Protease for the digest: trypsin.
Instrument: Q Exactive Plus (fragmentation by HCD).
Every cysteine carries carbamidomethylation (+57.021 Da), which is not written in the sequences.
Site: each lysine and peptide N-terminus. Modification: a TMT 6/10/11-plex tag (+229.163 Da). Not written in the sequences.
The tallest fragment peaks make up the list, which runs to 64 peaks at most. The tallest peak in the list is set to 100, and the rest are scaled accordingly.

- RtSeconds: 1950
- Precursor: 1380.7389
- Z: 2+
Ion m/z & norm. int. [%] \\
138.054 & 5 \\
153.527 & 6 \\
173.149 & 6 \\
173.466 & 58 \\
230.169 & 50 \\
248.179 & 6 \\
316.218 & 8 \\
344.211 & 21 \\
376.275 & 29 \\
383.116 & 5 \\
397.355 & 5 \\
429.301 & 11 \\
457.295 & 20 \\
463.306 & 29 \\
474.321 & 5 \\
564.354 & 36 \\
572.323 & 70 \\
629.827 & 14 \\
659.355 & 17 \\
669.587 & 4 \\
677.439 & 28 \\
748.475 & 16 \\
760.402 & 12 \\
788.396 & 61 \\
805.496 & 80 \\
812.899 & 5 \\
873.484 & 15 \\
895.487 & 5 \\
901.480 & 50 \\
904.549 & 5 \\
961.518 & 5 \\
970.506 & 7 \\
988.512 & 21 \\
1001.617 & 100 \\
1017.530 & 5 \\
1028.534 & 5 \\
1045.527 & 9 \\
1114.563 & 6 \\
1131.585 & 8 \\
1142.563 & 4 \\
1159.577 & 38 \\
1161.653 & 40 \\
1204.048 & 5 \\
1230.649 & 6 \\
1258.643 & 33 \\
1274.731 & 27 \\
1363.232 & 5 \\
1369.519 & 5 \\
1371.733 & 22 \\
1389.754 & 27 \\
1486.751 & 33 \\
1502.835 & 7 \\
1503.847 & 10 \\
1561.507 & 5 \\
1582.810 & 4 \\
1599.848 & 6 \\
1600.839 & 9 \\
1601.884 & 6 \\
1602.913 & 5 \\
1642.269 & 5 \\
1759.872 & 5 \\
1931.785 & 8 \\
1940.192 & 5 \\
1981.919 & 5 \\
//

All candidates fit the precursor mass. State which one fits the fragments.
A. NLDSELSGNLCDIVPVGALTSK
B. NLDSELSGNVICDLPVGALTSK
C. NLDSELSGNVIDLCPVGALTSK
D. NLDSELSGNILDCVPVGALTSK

Pick C, NLDSELSGNVIDLCPVGALTSK. In terms of matched b and y ions, the counts are 19 for A, 23 for B, 25 for C and 19 for D.

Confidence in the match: 99%
Peak assignments:
- y1, 376.28
- y2, 463.31
- y3, 564.35
- y4, 677.44
- y5, 748.48
- y6, 805.50
- y8, 1001.62
- y9, 1161.65
- y10, 1274.73
- y11, 1389.75
- y12, 1502.84
- b1, 344.21
- b2, 457.30
- b3, 572.32
- b4, 659.36
- b5, 788.40
- b6, 901.48
- b7, 988.51
- b8, 1045.53
- b9, 1159.58
- b10, 1258.64
- b11, 1371.73
- b12, 1486.75
- b13, 1599.85
- b14, 1759.87
- b7-H2O, 970.51
- b13-NH3, 1582.81
- a1, 316.22
- a2, 429.30
- a5, 760.40
- a6, 873.48
- a9, 1131.59
- a10, 1230.65
- whole tag, 230.17
- y12 13C, 1503.85
- b13 13C, 1600.84